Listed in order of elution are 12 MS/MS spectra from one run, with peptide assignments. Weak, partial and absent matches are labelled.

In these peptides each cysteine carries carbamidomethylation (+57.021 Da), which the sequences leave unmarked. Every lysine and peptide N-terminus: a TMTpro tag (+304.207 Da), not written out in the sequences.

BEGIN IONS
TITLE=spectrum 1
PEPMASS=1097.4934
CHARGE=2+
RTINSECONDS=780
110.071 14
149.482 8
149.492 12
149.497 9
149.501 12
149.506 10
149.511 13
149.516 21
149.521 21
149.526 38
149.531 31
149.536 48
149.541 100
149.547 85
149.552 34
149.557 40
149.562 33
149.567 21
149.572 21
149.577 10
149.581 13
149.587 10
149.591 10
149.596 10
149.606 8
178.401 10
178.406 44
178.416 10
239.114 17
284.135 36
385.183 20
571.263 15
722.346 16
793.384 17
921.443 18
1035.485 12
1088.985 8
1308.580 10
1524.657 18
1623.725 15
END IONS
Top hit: CQEAQNGSESEVWTHQ (99%)
Elemental formula: C84[13C]7H137N25[15N]2O34S; Error: +0.2 ppm; From protein: Protein SGT1 homolog (SUGT1, Q9Y2Z0); Order taken from the database: C1-E3, G7-E9, S10-E11, H15-Q16
Interpreted peaks: 284.135 = y2; 385.183 = y3; 571.263 = y4; 722.346 = b3; 793.384 = b4; 921.443 = b5; 1035.485 = b6; 1308.580 = b9; 1524.657 = b11; 1623.725 = b12; 1088.985 = p-NH3++; 110.071 = imm. H

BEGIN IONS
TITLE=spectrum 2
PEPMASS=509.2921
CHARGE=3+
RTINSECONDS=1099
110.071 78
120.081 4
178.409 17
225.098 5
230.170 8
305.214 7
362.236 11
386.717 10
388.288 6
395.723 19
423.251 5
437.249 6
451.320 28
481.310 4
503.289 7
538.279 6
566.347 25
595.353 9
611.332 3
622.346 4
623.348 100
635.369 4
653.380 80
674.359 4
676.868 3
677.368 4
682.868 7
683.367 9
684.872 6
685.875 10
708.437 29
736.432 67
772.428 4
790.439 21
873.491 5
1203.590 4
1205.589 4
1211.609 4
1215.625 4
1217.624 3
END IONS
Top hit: GFNLHSDK (99%)
Elemental formula: C56[13C]14H110N14[15N]4O19; Error: -0.1 ppm; Order taken from the database: F2-N3
Interpreted peaks: 451.320 = y1; 566.347 = y2; 653.380 = y3; 790.439 = y4; 395.723 = y4++; 362.236 = b1; 623.348 = b3; 736.432 = b4; 873.491 = b5; 437.249 = b5++; 538.279 = b7++; 635.369 = y3-H2O; 772.428 = y4-H2O; 386.717 = y4-H2O++; 481.310 = a2; 595.353 = a3; 708.437 = a4; 503.289 = p-H2O+++; 225.098 = internal-HS; 110.071 = imm. H; 120.081 = imm. F; 305.214 = cleaved tag

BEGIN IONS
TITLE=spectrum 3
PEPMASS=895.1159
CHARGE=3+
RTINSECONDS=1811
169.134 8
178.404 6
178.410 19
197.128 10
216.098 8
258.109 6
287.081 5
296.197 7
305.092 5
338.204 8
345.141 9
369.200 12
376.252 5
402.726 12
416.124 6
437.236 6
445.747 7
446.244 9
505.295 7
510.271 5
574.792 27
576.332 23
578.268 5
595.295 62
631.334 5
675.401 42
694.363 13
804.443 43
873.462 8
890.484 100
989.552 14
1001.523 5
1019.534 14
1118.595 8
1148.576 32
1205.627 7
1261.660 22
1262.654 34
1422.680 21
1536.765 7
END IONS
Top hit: AEAVESQELCGSEVPVVPEHGR (99%)
Elemental formula: C107[13C]7H184N30[15N]2O40S; Error: +0.6 ppm; From protein: Alpha-2-macroglobulin (A2M, Q7SIH1); Order taken from the database: S6-Q7, P15-V16, P18-E19, H20-R22
Interpreted peaks: 369.200 = y3; 595.295 = y5; 694.363 = y6; 890.484 = y8; 445.747 = y8++; 989.552 = y9; 1118.595 = y10; 1205.627 = y11; 1262.654 = y12; 1422.680 = y13; 376.252 = b1; 505.295 = b2; 576.332 = b3; 675.401 = b4; 804.443 = b5; 1019.534 = b7; 1148.576 = b8; 1261.660 = b9; 578.268 = y5-NH3; 437.236 = y8-NH3++; 873.462 = b6-H2O; 1001.523 = b7-H2O; 169.134 = internal-VP-CO; 197.128 = internal-VP; 216.098 = internal-SQ; 258.109 = internal-QE; 287.081 = internal-CGS-H2O; 296.197 = internal-VPV; 305.092 = internal-CGS; 345.141 = internal-ESQ

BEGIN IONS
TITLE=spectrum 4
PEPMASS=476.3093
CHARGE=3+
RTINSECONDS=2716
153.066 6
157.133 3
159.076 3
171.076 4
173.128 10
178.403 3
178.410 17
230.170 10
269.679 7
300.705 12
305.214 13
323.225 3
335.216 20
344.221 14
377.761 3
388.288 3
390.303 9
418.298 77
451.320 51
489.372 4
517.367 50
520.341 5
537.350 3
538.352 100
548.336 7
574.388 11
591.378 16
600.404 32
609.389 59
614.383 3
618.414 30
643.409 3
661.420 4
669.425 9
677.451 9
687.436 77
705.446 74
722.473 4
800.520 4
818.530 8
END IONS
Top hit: LVTSLASK (99%)
Elemental formula: C52[13C]14H117N11[15N]4O18; Error: +0.6 ppm; From protein: Exportin-2 (CSE1L, P55060); Order taken from the database: none
Interpreted peaks: 451.320 = y1; 538.352 = y2; 269.679 = y2++; 609.389 = y3; 722.473 = y4; 418.298 = b1; 517.367 = b2; 618.414 = b3; 705.446 = b4; 818.530 = b5; 520.341 = y2-H2O; 591.378 = y3-H2O; 600.404 = b3-H2O; 687.436 = b4-H2O; 800.520 = b5-H2O; 390.303 = a1; 489.372 = a2; 677.451 = a4; 159.076 = internal-AS; 305.214 = cleaved tag

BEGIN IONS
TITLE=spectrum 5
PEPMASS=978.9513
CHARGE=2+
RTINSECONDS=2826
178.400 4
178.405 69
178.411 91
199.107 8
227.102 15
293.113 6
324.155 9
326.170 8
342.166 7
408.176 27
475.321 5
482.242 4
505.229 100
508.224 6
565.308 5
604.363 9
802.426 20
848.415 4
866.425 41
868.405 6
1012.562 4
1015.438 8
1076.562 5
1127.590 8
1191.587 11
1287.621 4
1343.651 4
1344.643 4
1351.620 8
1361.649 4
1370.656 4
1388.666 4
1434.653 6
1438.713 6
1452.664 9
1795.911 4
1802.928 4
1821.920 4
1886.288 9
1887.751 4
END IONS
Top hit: GLEM[Oxidation]DPIDCTPPEY (99%)
Elemental formula: C78[13C]7H130N16[15N]2O30S2; Error: +3.2 ppm; From protein: Clustered mitochondria protein homolog (CLUH, O75153); Order taken from the database: G1-L2, M4-D5, P6-I7, P12-Y14
Interpreted peaks: 408.176 = y3; 505.229 = y4; 475.321 = b2; 604.363 = b3; 866.425 = b5; 1076.562 = b7; 1191.587 = b8; 1351.620 = b9; 1452.664 = b10; 293.113 = y2-H2O; 802.426 = b5-CH4SO; 848.415 = b5-H2O; 1012.562 = b7-CH4SO; 1127.590 = b8-CH4SO; 1287.621 = b9-CH4SO; 1388.666 = b10-CH4SO; 1434.653 = b10-H2O; 199.107 = internal-TP; 227.102 = internal-PE; 324.155 = internal-PPE; 326.170 = internal-DPI

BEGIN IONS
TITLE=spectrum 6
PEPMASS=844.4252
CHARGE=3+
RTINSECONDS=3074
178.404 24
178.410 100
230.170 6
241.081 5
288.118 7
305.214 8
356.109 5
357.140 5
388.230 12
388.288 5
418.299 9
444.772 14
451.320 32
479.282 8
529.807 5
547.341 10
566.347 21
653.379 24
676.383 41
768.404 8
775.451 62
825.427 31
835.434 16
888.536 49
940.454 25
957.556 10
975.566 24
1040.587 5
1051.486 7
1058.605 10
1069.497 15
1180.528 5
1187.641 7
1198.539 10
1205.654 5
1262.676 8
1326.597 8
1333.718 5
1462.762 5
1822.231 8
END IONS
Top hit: LEEVLSTEGAEENGN[Deamidated]SDK at M+1 (90%)
Elemental formula: C93[13C]14H174N22[15N]4O43; From protein: Protein phosphatase 1G (PPM1G, O15355); Order taken from the database: T7-E8, E12-N13
Interpreted peaks: 451.320 = y1; 566.347 = y2; 653.379 = y3; 768.404 = y4; 825.427 = y5; 418.299 = b1; 547.341 = b2; 676.383 = b3; 775.451 = b4; 888.536 = b5; 975.566 = b6; 1205.654 = b8; 1262.676 = b9; 1333.718 = b10; 1462.762 = b11; 1051.486 = y7-NH3; 1180.528 = y8-NH3; 957.556 = b6-H2O; 1058.605 = b7-H2O; 1187.641 = b8-H2O; 288.118 = internal-TEG; 305.214 = cleaved tag

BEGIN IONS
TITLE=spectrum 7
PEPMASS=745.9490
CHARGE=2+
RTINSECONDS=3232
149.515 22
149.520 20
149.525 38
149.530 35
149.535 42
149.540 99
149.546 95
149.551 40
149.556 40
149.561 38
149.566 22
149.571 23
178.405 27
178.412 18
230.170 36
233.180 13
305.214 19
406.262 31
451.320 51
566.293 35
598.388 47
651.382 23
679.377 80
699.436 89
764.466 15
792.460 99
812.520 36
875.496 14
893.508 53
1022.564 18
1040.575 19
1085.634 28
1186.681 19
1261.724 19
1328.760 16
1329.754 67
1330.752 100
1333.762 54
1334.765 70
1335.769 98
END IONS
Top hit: TCLITFK (99%)
Elemental formula: C56[13C]14H117N11[15N]4O17S; Error: +0.7 ppm; From protein: Lysophosphatidylcholine acyltransferase 1 (LPCAT1, Q8NF37); Order taken from the database: none
Interpreted peaks: 451.320 = y1; 598.388 = y2; 699.436 = y3; 812.520 = y4; 1085.634 = y6; 406.262 = b1; 566.293 = b2; 679.377 = b3; 792.460 = b4; 893.508 = b5; 1040.575 = b6; 875.496 = b5-H2O; 1022.564 = b6-H2O; 651.382 = a3; 764.466 = a4; 305.214 = cleaved tag

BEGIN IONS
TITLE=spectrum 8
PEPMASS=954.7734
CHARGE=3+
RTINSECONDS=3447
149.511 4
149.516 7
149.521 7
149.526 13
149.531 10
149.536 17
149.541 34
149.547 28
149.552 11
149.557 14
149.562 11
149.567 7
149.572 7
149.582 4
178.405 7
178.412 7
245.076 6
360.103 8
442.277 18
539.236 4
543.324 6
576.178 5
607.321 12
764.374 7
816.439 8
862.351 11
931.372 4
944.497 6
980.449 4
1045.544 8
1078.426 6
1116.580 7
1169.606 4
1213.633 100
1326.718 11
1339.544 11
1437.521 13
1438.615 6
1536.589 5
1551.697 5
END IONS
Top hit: SS[Phospho]SSESEDEDVIPATQCLTPGIR (25%); else SSS[Phospho]SESEDEDVIPATQCLTPGIR (25%); else S[Phospho]SSSESEDEDVIPATQCLTPGIR (25%); else SSSS[Phospho]ESEDEDVIPATQCLTPGIR (20%)
From protein: Treacle protein (TCOF1, Q13428)
Interpreted peaks (best match): 442.277 = y4; 543.324 = y5; 816.439 = y7; 944.497 = y8; 1045.544 = y9; 1116.580 = y10; 1213.633 = y11; 607.321 = y11++; 1326.718 = y12; 862.351 = b5; 1078.426 = b7; 1437.521 = b10; 1536.589 = b11; 764.374 = b5-H3PO4; 931.372 = b6-H2O; 980.449 = b7-H3PO4; 1339.544 = b10-H3PO4; 1438.615 = b11-H3PO4; 1551.697 = b12-H3PO4; 245.076 = internal-ED; 360.103 = internal-DED

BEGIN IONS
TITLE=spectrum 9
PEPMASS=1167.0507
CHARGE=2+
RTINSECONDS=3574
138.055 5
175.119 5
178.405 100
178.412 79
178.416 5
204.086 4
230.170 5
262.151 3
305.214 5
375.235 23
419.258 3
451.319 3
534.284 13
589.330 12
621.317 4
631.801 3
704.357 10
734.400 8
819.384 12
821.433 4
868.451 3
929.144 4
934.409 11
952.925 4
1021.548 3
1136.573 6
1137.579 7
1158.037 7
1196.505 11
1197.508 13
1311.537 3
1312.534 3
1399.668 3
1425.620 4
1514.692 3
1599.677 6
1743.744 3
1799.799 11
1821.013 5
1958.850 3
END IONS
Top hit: NDSLSSLDFDDDDVDLSR at M+1 (90%)
Elemental formula: C90[13C]7H151N23[15N]2O41; From protein: Adenomatous polyposis coli protein (APC, P25054); Order taken from the database: S6-L7, F9-D10, V14-D15
Interpreted peaks: 175.119 = y1; 262.151 = y2; 375.235 = y3; 589.330 = y5; 704.357 = y6; 819.384 = y7; 934.409 = y8; 1196.505 = y10; 1311.537 = y11; 419.258 = b1; 534.284 = b2; 621.317 = b3; 734.400 = b4; 821.433 = b5; 1021.548 = b7; 1136.573 = b8; 1743.744 = b13; 1158.037 = p-NH3++; 305.214 = cleaved tag; 1137.579 = b8 isotope; 1197.508 = y10 isotope; 1312.534 = y11 isotope

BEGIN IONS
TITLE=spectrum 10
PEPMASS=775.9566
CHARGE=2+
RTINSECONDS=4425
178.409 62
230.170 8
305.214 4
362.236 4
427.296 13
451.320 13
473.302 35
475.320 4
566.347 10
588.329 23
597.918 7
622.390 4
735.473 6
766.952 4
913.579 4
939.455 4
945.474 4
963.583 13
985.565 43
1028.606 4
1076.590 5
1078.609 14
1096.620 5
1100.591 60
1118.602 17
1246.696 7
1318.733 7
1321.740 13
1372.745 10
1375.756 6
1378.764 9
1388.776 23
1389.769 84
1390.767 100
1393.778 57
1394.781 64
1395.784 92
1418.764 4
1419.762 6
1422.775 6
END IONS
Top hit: GLFIIDDK + a sodium ion in place of a proton (+21.982 Da) (site open) (90%)
Interpreted peaks: 451.320 = y1; 588.329 = y2; 1076.590 = y6; 362.236 = b1; 475.320 = b2; 622.390 = b3; 735.473 = b4; 963.583 = b6; 1100.591 = b7; 766.952 = p-H2O++; 305.214 = cleaved tag

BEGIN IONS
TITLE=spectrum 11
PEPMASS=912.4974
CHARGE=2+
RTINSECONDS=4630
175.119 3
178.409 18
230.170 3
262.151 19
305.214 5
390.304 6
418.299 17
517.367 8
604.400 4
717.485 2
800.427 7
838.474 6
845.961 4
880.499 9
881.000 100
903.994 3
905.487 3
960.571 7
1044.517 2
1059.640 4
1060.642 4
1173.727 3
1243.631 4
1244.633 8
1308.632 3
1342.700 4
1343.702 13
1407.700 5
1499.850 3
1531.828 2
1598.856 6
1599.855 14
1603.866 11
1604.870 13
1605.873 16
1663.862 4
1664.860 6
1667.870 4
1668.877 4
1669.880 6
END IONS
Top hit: IVSLQDVLM[Oxidation]QDSR (99%)
Elemental formula: C71[13C]7H135N19[15N]2O26S; Error: +1.0 ppm; From protein: Cyclin-dependent kinase 1 (CDK1, P06493); Order taken from the database: Q5-D6, L8-D11
Interpreted peaks: 175.119 = y1; 262.151 = y2; 418.299 = b1; 517.367 = b2; 604.400 = b3; 717.485 = b4; 960.571 = b6; 1059.640 = b7; 800.427 = y7-CH4SO; 1243.631 = y11-CH4SO; 1342.700 = y12-CH4SO; 390.304 = a1; 880.499 = p-CH4SO++; 305.214 = cleaved tag; 1060.642 = b7 isotope

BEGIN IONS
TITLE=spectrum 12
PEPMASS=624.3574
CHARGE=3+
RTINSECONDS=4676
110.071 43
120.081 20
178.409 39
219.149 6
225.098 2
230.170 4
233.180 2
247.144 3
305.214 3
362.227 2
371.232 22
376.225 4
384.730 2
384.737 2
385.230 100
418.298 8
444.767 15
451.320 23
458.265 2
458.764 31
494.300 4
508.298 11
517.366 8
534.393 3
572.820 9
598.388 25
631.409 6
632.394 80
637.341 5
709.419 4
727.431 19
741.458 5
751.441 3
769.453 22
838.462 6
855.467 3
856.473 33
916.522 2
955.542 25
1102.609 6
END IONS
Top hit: LVS[Formyl]HFVEEFK (90%)
Elemental formula: C76[13C]14H137N15[15N]4O23; Error: +1.0 ppm; From protein: Heat shock 70 kDa protein 1-like (HSPA1L, P34931); Order taken from the database: none
Interpreted peaks: 451.320 = y1; 598.388 = y2; 727.431 = y3; 856.473 = y4; 955.542 = y5; 1102.609 = y6; 418.298 = b1; 517.366 = b2; 632.394 = b3; 769.453 = b4; 385.230 = b4++; 916.522 = b5; 458.764 = b5++; 508.298 = b6++; 572.820 = b7++; 637.341 = b8++; 709.419 = y3-H2O; 838.462 = y4-H2O; 751.441 = b4-H2O; 376.225 = b4-H2O++; 741.458 = a4; 219.149 = internal-FV-CO; 247.144 = internal-FV; 110.071 = imm. H; 120.081 = imm. F; 305.214 = cleaved tag

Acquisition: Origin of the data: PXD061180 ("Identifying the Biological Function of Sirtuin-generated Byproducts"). The sample originates from Homo sapiens. Digestion of the proteins employed trypsin. Run on Orbitrap Fusion Lumos, fragmented with HCD.